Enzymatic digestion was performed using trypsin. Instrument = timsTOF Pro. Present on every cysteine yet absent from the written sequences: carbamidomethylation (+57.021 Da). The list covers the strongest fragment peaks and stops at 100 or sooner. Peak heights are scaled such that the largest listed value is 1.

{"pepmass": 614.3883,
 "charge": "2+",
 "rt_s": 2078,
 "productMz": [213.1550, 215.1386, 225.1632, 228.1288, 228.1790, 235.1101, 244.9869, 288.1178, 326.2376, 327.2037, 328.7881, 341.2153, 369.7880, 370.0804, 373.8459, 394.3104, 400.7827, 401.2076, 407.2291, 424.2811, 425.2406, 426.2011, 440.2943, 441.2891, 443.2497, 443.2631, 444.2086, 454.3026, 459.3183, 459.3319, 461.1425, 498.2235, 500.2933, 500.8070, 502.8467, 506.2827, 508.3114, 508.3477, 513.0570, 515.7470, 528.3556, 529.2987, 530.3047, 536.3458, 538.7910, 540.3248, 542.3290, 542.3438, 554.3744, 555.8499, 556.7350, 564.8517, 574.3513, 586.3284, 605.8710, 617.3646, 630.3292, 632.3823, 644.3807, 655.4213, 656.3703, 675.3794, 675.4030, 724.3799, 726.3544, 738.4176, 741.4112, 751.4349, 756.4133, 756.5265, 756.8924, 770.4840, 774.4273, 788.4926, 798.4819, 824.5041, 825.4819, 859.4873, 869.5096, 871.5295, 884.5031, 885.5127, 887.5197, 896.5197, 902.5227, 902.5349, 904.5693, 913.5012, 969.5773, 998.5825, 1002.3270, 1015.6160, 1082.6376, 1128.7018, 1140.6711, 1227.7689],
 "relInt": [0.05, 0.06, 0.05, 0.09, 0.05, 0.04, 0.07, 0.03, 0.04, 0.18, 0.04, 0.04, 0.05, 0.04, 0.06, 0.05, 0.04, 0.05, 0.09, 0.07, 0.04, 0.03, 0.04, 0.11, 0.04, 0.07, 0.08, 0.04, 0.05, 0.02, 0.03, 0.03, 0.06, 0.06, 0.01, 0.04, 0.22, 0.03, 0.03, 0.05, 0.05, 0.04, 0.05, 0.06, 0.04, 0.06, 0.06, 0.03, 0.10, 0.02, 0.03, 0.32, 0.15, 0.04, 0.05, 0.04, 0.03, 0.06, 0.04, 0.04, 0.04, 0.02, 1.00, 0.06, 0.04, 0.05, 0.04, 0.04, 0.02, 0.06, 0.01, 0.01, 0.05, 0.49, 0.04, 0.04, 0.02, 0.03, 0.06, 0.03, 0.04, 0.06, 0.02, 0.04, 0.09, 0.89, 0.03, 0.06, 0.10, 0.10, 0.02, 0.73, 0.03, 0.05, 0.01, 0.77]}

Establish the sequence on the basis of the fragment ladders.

With m/z 614.3883 and charge 2+, the precursor has a neutral mass of 1226.762 Da.

y ladder as read from the C-terminus, with water plus a proton (19.018) as the base:
y(n) 459.3319: +440.3141 = a gap, left open
y(n) 574.3513: +115.0194 = D
y(n) 675.4030: +101.0517 = T
y(n) 788.4926: +113.0896 = L/I
y(n) 902.5349: +114.0423 = N
y(n) 1015.6160: +113.0811 = L/I
y(n) 1128.7018: +113.0858 = L/I
Gap between the last y ion and the whole peptide (MH+): 99.07 = V

b series (read from the N-terminus; start 1.007, a proton):
b(n) 326.2376: +325.2303 = a gap, left open
b(n) 440.2943: +114.0567 = N

These singly charged ions give only part of the sequence: VLLNLTD<440.3141>. Mass does not tell L from I, so L stands for either.

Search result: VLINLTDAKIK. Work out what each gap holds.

AKIK accounts for the 440.3141 gap (calc. 440.311).
Peptide mass: 1226.760 Da (calculated).

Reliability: 0.99
Assigned peaks:
459.33	y4
574.35	y5
675.40	y6
788.49	y7
902.53	y8
1015.62	y9
508.31	y9(2+)
1128.70	y10
564.85	y10(2+)
326.24	b3
440.29	b4
770.48	y7-18
884.50	y8-18
885.51	y8-17
443.25	y8-17(2+)
998.58	y9-17
555.85	y10-18(2+)
536.35	b5-17
751.43	b7-18
605.87	parent-17(2+)
1227.77	parent
215.14	int. LT
288.12	int. TDA
444.21	int. NLTD
454.30	int. LINL